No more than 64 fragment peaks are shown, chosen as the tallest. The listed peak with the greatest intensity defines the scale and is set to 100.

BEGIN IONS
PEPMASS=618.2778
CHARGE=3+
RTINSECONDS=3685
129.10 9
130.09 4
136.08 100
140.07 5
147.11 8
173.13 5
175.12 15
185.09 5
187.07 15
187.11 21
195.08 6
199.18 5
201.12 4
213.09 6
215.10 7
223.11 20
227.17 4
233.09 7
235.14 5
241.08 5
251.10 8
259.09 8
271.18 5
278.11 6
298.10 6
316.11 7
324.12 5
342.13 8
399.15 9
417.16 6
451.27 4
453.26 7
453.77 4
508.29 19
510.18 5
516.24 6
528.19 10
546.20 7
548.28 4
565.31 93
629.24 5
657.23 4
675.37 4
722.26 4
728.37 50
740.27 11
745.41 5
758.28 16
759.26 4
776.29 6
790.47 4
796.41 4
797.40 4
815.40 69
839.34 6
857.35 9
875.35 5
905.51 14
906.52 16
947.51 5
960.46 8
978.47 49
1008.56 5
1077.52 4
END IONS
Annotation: y1 +R at 175.12 | y3 +YL at 451.27 | y4 +G at 508.29 | y5 +G at 565.31 | y6 +Y at 728.37 | y7 +S at 815.40 | y8 +Y at 978.47 | y9 +V at 1077.52 | b4 at 417.16 | b5 +E at 546.20 | b7 +ET at 776.29 | b8 +V at 875.35 | y2-NH3 at 271.18 | y5-NH3 at 548.28 | y7-H2O at 797.40 | y8-H2O at 960.46 | b2-H2O at 213.09 | b4-H2O at 399.15 | b5-H2O at 528.19 | b6-H2O at 657.23 | b7-H2O at 758.28 | b8-H2O at 857.35 | internal TV-CO at 173.13 | internal GE at 187.07 | internal TV at 201.12 | internal YS-CO at 223.11 | internal YS-H2O at 233.09 | internal EE-H2O at 241.08 | internal YS at 251.10 | internal EE at 259.09 | internal YGG at 278.11 | internal GEE-H2O at 298.10 | internal GEE at 316.11 | imm. Y at 136.08
Suggested sequence: ETGEEETVYSYGGYLR
Estimated probability: 0.99
Other candidates: none in contention
Modified residues: none
Theoretical neutral mass: 1851.8163 Da
Precursor error: -2.5 ppm
Explained intensity: 75%
Bonds covered: 10 of 15
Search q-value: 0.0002
Protein match: Lipolytic enzyme, G-D-S-L family (PBR_1745, D8DYC4)
Residues: 160-175
Protein's organism: Segatella baroniae
Measured neutral mass: 1851.812 Da

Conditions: Sample species: Segatella baroniae B14. Sample details: strain: B14; material: cells; medium: M2-B. The proteins underwent trypsin digestion. Fragmentation: HCD; instrument: Q Exactive HF.